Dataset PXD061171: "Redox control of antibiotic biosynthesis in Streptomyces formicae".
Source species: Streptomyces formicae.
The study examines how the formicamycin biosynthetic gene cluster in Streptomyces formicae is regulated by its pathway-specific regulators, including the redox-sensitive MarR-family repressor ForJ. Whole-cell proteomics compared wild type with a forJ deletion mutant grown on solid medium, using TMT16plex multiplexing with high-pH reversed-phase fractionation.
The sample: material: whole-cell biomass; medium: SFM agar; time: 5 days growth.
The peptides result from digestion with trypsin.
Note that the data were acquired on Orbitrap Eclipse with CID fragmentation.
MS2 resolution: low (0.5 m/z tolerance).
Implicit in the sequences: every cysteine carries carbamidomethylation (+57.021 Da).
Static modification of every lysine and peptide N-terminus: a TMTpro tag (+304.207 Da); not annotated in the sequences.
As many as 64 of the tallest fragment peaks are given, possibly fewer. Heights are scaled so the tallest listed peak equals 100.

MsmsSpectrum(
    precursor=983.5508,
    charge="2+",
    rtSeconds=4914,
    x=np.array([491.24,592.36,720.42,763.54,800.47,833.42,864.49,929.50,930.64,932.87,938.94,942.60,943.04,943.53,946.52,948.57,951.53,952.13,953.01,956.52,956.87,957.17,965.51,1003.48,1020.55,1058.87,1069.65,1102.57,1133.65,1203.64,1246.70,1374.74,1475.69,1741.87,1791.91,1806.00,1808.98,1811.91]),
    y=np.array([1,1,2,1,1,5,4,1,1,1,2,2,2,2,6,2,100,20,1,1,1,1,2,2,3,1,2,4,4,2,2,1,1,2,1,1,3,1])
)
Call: GETQILGVTTLNM(ox)LR (prob. 99%)
Modified residues: oxidation on M13 | Calculated mass: 1965.0890 Da | Mass error: -1.0 ppm | Share of listed intensity explained: 14% | Cleavages seen: 6 of 14 | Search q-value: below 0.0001 | Taxon: Streptomyces formicae | Neutral mass: 1965.087 Da
Peak identities: 864.49 -> y7+, 1020.55 -> y9+, 1133.65 -> y10+, 491.24 -> b2+, 833.42 -> b5+, 1102.57 -> b8+, 1203.64 -> b9+, 1791.91 -> b14+, 929.50 -> b6-NH3+